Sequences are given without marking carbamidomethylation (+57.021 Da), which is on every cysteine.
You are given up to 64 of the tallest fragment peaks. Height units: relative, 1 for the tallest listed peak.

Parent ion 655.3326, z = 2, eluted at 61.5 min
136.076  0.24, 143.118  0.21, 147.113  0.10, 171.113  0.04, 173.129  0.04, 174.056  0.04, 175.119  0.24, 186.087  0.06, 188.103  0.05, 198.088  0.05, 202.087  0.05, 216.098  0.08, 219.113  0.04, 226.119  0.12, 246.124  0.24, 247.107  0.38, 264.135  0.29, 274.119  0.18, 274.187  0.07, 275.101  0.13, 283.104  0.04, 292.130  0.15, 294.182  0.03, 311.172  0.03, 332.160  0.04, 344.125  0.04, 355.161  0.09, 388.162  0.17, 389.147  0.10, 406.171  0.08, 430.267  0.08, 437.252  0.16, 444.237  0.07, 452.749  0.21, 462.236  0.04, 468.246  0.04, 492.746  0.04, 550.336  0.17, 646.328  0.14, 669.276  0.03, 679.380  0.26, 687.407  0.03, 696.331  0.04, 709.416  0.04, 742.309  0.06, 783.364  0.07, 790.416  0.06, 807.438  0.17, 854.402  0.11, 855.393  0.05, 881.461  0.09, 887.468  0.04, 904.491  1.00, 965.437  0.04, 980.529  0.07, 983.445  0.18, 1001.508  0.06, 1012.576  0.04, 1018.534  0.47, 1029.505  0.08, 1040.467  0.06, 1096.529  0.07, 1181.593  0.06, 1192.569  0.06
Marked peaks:
175.119  y1 +R
274.187  y2 +V
437.252  y3 +Y
550.336  y4 +I
679.380  y5 +E
807.438  y6 +Q
904.491  y7 +P
452.749  y7++
1018.534  y8 +N
1181.593  y9 +Y
292.130  b2 +QY
406.171  b3 +N
790.416  y6-NH3
887.468  y7-NH3
444.237  y7-NH3++
1001.508  y8-NH3
274.119  b2-H2O
275.101  b2-NH3
388.162  b3-H2O
389.147  b3-NH3
855.393  b7-H2O
264.135  a2
646.328  precursor-H2O++
226.119  int. PQ
355.161  int. PQE
468.246  int. PQEI
136.076  imm(Y)
Peptide call: QYNPQEIYVR (confidence 99%)
Chemical formula: C59H88N16O18 | Error: +3.4 ppm | Neutral mass: 1308.651 Da | Residues the ladder does not order: none
Probably mixed in: NTIEASFSSAER (2+), giving b2 216.098, y6 696.331, y7 783.364, y8 854.402, y9 983.445, y10 1096.529

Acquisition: Organism: Bombyx mori. Sample conditions: material: whole animal; time: egg, freshly laid (white); stage: egg. The sample was digested using trypsin. The instrument in this experiment was Orbitrap Exploris 480; ions were fragmented by HCD.